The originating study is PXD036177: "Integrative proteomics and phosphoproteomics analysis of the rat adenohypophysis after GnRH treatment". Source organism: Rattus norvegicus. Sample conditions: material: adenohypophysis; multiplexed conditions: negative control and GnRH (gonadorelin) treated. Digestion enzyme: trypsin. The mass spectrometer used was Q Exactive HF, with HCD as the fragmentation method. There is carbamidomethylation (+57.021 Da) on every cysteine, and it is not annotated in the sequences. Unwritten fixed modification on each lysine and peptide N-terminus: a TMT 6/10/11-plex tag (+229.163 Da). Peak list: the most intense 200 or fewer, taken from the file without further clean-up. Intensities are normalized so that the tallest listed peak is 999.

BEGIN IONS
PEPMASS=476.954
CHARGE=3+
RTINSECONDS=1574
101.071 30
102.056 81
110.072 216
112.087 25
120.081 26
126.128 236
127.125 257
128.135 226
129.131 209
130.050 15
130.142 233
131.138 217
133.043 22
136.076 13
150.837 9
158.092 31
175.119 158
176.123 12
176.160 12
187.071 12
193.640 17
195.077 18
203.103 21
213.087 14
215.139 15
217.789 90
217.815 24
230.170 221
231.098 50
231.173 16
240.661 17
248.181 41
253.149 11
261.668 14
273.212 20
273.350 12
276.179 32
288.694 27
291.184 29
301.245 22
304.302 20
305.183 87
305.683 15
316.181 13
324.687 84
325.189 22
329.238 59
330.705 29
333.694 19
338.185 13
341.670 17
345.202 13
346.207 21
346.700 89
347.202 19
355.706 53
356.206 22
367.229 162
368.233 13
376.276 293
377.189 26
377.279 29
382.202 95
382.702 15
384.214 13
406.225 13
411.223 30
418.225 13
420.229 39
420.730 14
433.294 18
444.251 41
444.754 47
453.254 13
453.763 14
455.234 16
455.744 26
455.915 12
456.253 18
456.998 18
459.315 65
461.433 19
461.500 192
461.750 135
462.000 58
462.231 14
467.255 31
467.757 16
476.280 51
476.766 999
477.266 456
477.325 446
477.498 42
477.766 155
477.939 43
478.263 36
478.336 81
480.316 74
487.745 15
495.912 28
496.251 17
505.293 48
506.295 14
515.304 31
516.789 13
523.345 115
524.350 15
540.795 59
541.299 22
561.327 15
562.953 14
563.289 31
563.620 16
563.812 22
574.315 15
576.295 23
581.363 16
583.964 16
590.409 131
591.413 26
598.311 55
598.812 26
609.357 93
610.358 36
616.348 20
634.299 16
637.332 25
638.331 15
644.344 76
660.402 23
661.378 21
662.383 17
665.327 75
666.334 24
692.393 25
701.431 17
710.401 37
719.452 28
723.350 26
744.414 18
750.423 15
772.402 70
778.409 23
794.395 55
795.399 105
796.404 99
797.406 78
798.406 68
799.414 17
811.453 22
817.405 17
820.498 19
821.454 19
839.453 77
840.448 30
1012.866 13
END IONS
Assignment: HLETELTK (confidence 99%)
Mods: only the fixed ones | Molecular formula: C58[13C]8H111N13[15N]2O19 | Theoretical neutral mass: 1427.8390 Da | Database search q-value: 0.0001 | Measured neutral mass: 1427.840 Da
Peak annotations:
376.276 y1
590.409 y3
719.452 y4
820.498 y5
367.229 b1
480.316 b2
240.661 b2 2+
609.357 b3
305.183 b3 2+
710.401 b4
355.706 b4 2+
839.453 b5
420.229 b5 2+
459.315 y2-H2O
692.393 b4-H2O
346.700 b4-H2O 2+
411.223 b5-H2O 2+
581.363 a3
811.453 a5
102.056 imm E
110.072 imm H
230.170 whole tag
126.128 tag reporter
127.125 tag reporter
128.135 tag reporter
129.131 tag reporter
130.142 tag reporter
131.138 tag reporter
231.173 whole tag M+1
305.683 b3 2+ M+1
347.202 b4-H2O 2+ M+1
356.206 b4 2+ M+1
368.233 b1 M+1
377.279 y1 M+1
420.730 b5 2+ M+1
591.413 y3 M+1
610.358 b3 M+1